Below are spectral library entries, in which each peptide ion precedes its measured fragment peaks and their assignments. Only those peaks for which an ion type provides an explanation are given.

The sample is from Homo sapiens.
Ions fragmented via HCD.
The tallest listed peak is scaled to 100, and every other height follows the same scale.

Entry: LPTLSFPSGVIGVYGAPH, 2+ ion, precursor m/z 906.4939
Peak: 110.072, Intensity: 14.3 <imm(H)>
Peak: 120.081, Intensity: 7.6 <imm(F)>
Peak: 136.075, Intensity: 7.0 <imm(Y)>
Peak: 156.077, Intensity: 22.8 <y1>
Peak: 181.097, Intensity: 16.6 <internal PT-18>
Peak: 183.150, Intensity: 8.9 <a2>
Peak: 199.108, Intensity: 10.4 <internal PT>
Peak: 211.144, Intensity: 9.3 <b2>
Peak: 226.118, Intensity: 7.7 <internal GAP>
Peak: 235.119, Intensity: 33.1 <y2-18>
Peak: 253.130, Intensity: 75.4 <y2>
Peak: 294.182, Intensity: 27.0 <b3-18>
Peak: 312.193, Intensity: 28.3 <b3>
Peak: 341.183, Intensity: 6.6 <internal PSGV>
Peak: 381.183, Intensity: 5.5 <y4>
Peak: 397.282, Intensity: 5.7 <a4>
Peak: 399.226, Intensity: 8.6 <internal PTLS>
Peak: 425.276, Intensity: 8.0 <b4>
Peak: 494.297, Intensity: 7.5 <b5-18>
Peak: 544.250, Intensity: 26.7 <y5>
Peak: 577.304, Intensity: 5.7 <y12^2>
Peak: 631.382, Intensity: 7.0 <a6>
Peak: 641.364, Intensity: 9.2 <b6-18>
Peak: 659.378, Intensity: 8.4 <b6>
Peak: 694.352, Intensity: 16.3 <y14^2>
Peak: 700.346, Intensity: 17.0 <y7>
Peak: 813.420, Intensity: 6.6 <y8>
Peak: 1056.539, Intensity: 8.0 <y11>
Peak: 1153.602, Intensity: 100.0 <y12>
Peak: 1300.670, Intensity: 17.2 <y13>
Peak: 1387.706, Intensity: 7.2 <y14>
Peak: 1388.698, Intensity: 8.3 <y14 13C>
Conf.: secure

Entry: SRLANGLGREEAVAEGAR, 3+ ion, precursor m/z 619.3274
Peak: 158.091, Intensity: 10.7 <y1-17>
Peak: 175.118, Intensity: 40.0 <y1>
Peak: 227.112, Intensity: 35.0 <b2-17>
Peak: 244.139, Intensity: 10.6 <b2>
Peak: 303.177, Intensity: 56.9 <y3>
Peak: 463.267, Intensity: 30.6 <b9^2>
Peak: 503.255, Intensity: 26.9 <y5>
Peak: 583.796, Intensity: 9.6 <b11-17^2>
Peak: 592.307, Intensity: 27.8 <b11^2>
Peak: 599.322, Intensity: 10.2 <b6>
Peak: 602.327, Intensity: 27.4 <y6>
Peak: 613.321, Intensity: 27.7 <p-18^3>
Peak: 613.653, Intensity: 68.9 <p-17^3>
Peak: 627.833, Intensity: 9.0 <b12^2>
Peak: 673.361, Intensity: 36.3 <y7>
Peak: 712.407, Intensity: 9.8 <b7>
Peak: 712.883, Intensity: 20.7 <b14^2>
Peak: 714.854, Intensity: 23.7 <y14^2>
Peak: 750.377, Intensity: 33.7 <y15^2>
Peak: 777.399, Intensity: 100.0 <b15^2>
Peak: 802.406, Intensity: 10.6 <y8>
Peak: 805.918, Intensity: 11.2 <b16^2>
Peak: 806.920, Intensity: 81.2 <y16^2>
Peak: 841.431, Intensity: 48.3 <b17^2>
Peak: 931.451, Intensity: 21.1 <y9>
Conf.: secure

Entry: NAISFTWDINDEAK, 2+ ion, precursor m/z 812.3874
Peak: 120.081, Intensity: 9.3 <imm(F)>
Peak: 129.102, Intensity: 3.0 <y1-18>
Peak: 147.112, Intensity: 7.6 <y1>
Peak: 158.092, Intensity: 41.0 <a2>
Peak: 159.092, Intensity: 3.0 <imm(W)>
Peak: 186.087, Intensity: 78.3 <b2>
Peak: 201.122, Intensity: 9.1 <y2-17>
Peak: 218.148, Intensity: 8.3 <y2>
Peak: 228.134, Intensity: 13.4 <internal IN>
Peak: 271.175, Intensity: 6.8 <a3>
Peak: 281.159, Intensity: 9.6 <b3-18>
Peak: 282.143, Intensity: 15.8 <b3-17>
Peak: 288.134, Intensity: 6.5 <internal TW>
Peak: 299.171, Intensity: 88.1 <b3>
Peak: 329.181, Intensity: 3.8 <y3-18>
Peak: 336.156, Intensity: 6.7 <internal SFT>
Peak: 347.191, Intensity: 6.2 <y3>
Peak: 368.193, Intensity: 14.2 <b4-18>
Peak: 386.202, Intensity: 9.3 <b4>
Peak: 462.217, Intensity: 7.2 <y4>
Peak: 576.261, Intensity: 22.8 <y5>
Peak: 689.347, Intensity: 25.1 <y6>
Peak: 804.370, Intensity: 36.5 <y7>
Peak: 990.450, Intensity: 48.3 <y8>
Peak: 1091.498, Intensity: 55.7 <y9>
Peak: 1238.570, Intensity: 31.0 <y10>
Peak: 1307.572, Intensity: 9.7 <y11-18>
Peak: 1325.597, Intensity: 100.0 <y11>
Peak: 1438.690, Intensity: 11.5 <y12>
Conf.: secure

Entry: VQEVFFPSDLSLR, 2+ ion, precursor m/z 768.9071
Peak: 120.081, Intensity: 15.0 <imm(F)>
Peak: 173.128, Intensity: 2.6 <internal LS-28>
Peak: 175.118, Intensity: 13.3 <y1>
Peak: 201.123, Intensity: 3.3 <internal LS>
Peak: 211.107, Intensity: 16.1 <b2-17>
Peak: 228.134, Intensity: 59.4 <b2>
Peak: 247.144, Intensity: 3.9 <internal VF>
Peak: 258.105, Intensity: 6.2 <internal QE>
Peak: 339.166, Intensity: 4.2 <b3-18>
Peak: 340.148, Intensity: 13.8 <b3-17>
Peak: 357.176, Intensity: 65.8 <b3>
Peak: 439.219, Intensity: 3.4 <b4-17>
Peak: 456.244, Intensity: 8.4 <b4>
Peak: 488.318, Intensity: 25.3 <y4>
Peak: 504.246, Intensity: 7.6 <internal QEVF>
Peak: 710.364, Intensity: 4.8 <y12-18^2>
Peak: 787.430, Intensity: 100.0 <y7>
Peak: 934.494, Intensity: 61.8 <y8>
Peak: 1081.568, Intensity: 83.1 <y9>
Peak: 1180.632, Intensity: 32.1 <y10>
Peak: 1309.672, Intensity: 40.0 <y11>
Conf.: secure

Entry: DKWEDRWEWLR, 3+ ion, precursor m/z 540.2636
Peak: 159.092, Intensity: 8.8 <imm(W)>
Peak: 175.119, Intensity: 10.9 <y1>
Peak: 226.119, Intensity: 13.9 <b2-18>
Peak: 227.103, Intensity: 2.2 <b2-17>
Peak: 244.129, Intensity: 4.8 <b2>
Peak: 288.203, Intensity: 1.8 <y2>
Peak: 473.254, Intensity: 13.1 <y6^2>
Peak: 474.280, Intensity: 7.1 <y3>
Peak: 501.919, Intensity: 4.7 <y10^3>
Peak: 530.769, Intensity: 16.3 <y7^2>
Peak: 534.260, Intensity: 5.0 <p-18^3>
Peak: 534.592, Intensity: 11.1 <p-17^3>
Peak: 595.291, Intensity: 22.4 <y8^2>
Peak: 688.329, Intensity: 100.0 <y9^2>
Peak: 789.405, Intensity: 4.2 <y5>
Peak: 1172.541, Intensity: 1.6 <y8-17>
Conf.: secure

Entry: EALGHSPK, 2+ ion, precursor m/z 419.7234
Peak: 110.071, Intensity: 13.6 <imm(H)>
Peak: 129.102, Intensity: 18.5 <y1-18>
Peak: 130.086, Intensity: 9.2 <y1-17>
Peak: 147.112, Intensity: 18.5 <y1>
Peak: 157.097, Intensity: 3.4 <internal SP-28>
Peak: 157.133, Intensity: 6.8 <internal AL-28>
Peak: 167.092, Intensity: 5.7 <internal GH-28>
Peak: 173.091, Intensity: 35.8 <a2>
Peak: 183.076, Intensity: 19.9 <b2-18>
Peak: 185.092, Intensity: 4.1 <internal SP>
Peak: 185.128, Intensity: 2.6 <internal AL>
Peak: 195.087, Intensity: 8.8 <internal GH>
Peak: 201.086, Intensity: 25.2 <b2>
Peak: 225.097, Intensity: 10.8 <internal HS>
Peak: 226.154, Intensity: 13.3 <y2-18>
Peak: 234.631, Intensity: 8.6 <y4^2>
Peak: 244.165, Intensity: 37.3 <y2>
Peak: 263.142, Intensity: 18.9 <y5^2>
Peak: 264.108, Intensity: 7.4 <internal GHS-18>
Peak: 282.118, Intensity: 25.7 <internal GHS>
Peak: 296.159, Intensity: 10.5 <b3-18>
Peak: 308.171, Intensity: 5.7 <internal LGH>
Peak: 310.678, Intensity: 7.0 <y6-18^2>
Peak: 313.186, Intensity: 4.9 <y3-18>
Peak: 319.683, Intensity: 32.0 <y6^2>
Peak: 322.150, Intensity: 1.7 <internal HSP>
Peak: 331.196, Intensity: 47.3 <y3>
Peak: 355.202, Intensity: 13.6 <y7^2>
Peak: 395.202, Intensity: 17.7 <internal LGHS>
Peak: 410.717, Intensity: 100.0 <p-18^2>
Peak: 450.244, Intensity: 10.1 <y4-18>
Peak: 468.255, Intensity: 13.4 <y4>
Peak: 490.239, Intensity: 23.5 <b5-18>
Peak: 507.266, Intensity: 13.8 <y5-18>
Peak: 525.276, Intensity: 77.2 <y5>
Peak: 577.271, Intensity: 21.8 <b6-18>
Peak: 595.281, Intensity: 3.4 <b6>
Peak: 620.350, Intensity: 9.5 <y6-18>
Peak: 638.360, Intensity: 44.2 <y6>
Peak: 674.323, Intensity: 6.1 <b7-18>
Peak: 691.384, Intensity: 2.0 <y7-18>
Peak: 692.331, Intensity: 4.7 <b7>
Peak: 709.397, Intensity: 7.7 <y7>
Conf.: secure